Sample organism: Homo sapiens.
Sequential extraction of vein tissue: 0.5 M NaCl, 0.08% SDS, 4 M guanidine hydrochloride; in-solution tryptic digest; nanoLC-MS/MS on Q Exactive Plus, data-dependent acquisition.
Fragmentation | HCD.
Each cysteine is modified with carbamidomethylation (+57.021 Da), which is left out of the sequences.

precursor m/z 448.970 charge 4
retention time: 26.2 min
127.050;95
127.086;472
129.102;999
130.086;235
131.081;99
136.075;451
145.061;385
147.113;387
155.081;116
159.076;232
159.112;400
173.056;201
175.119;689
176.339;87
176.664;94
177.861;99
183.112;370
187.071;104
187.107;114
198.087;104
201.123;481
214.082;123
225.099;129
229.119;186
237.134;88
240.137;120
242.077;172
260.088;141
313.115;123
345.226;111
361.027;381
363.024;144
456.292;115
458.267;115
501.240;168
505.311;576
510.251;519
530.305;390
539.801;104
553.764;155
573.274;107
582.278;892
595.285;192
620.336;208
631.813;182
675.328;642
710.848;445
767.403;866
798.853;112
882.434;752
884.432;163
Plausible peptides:
1. LDGSASVGSHN[Deamidated]FDTTKR	very likely, 90%
Chemical formula: C74H117N23O29
Theoretical neutral mass: 1791.8388 Da
Explained intensity: 60%
Cleavages seen: 12 of 16
From protein: Collagen alpha-1(VI) chain (COL6A1, P12109)
Protein's organism: Homo sapiens
Precursor neutral mass: 1791.851 Da
Fragment ions:
  127.050 int. GS-H2O
  131.081 int. SA-CO
  145.061 int. GS
  159.076 int. SA
  159.112 int. SV-CO
  173.056 int. DG
  175.119 y(1)
  187.107 int. SV
  201.123 a(2)
  225.099 int. SH
  229.119 b(2)
  242.077 int. DGS-H2O
  260.088 int. DGS
  501.240 y(8)-H2O++
  505.311 y(4)
  510.251 y(8)++
  553.764 y(9)++
  573.274 y(10)-H2O++
  582.278 y(10)++
  620.336 y(5)
  631.813 y(11)++
  675.328 y(12)++
  710.848 y(13)++
  767.403 y(6)
  882.434 y(7)